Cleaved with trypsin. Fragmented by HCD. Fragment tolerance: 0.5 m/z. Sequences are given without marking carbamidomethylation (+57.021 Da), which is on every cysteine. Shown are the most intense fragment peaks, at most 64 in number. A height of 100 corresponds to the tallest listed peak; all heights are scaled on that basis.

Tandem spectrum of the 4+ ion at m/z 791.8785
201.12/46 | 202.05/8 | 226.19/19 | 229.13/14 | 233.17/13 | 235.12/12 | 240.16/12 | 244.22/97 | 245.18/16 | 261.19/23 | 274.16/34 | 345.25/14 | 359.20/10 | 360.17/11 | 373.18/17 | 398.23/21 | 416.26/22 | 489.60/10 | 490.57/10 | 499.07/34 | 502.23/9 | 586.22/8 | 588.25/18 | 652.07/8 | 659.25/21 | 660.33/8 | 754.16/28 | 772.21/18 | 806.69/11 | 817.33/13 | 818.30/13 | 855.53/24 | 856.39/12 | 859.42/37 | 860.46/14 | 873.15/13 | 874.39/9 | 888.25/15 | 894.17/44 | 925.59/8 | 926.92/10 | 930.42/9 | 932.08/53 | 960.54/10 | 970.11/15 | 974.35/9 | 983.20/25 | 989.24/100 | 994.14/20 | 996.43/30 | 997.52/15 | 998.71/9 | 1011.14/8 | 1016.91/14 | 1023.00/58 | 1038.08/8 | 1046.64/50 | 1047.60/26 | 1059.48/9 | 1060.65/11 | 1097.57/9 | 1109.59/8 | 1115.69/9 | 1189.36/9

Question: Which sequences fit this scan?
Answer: VTGDIDFSTHPMLEDYSFLHSIAGDATPK
ID confidence: high

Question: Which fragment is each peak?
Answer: b2 (201.12); b3-H2O (240.16); y2 (244.22); y3 (345.25); b4 (373.18); y4-H2O (398.23); y4 (416.26); y10++ (499.07); b11++ (586.22); y6 (588.25); y7 (659.25); y7 M+1 (660.33); y14++ (754.16); y22+++ (806.69); b8-H2O (817.33); y9 (859.42); y9 M+1 (860.46); y24+++ (894.17); y10 (996.43); y10 M+1 (997.52); y19++ (1046.64); y11 (1109.59)

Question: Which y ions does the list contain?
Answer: y2, y3, y4, y6, y7, y9, y10, y11, y14, y19, y22 and y24.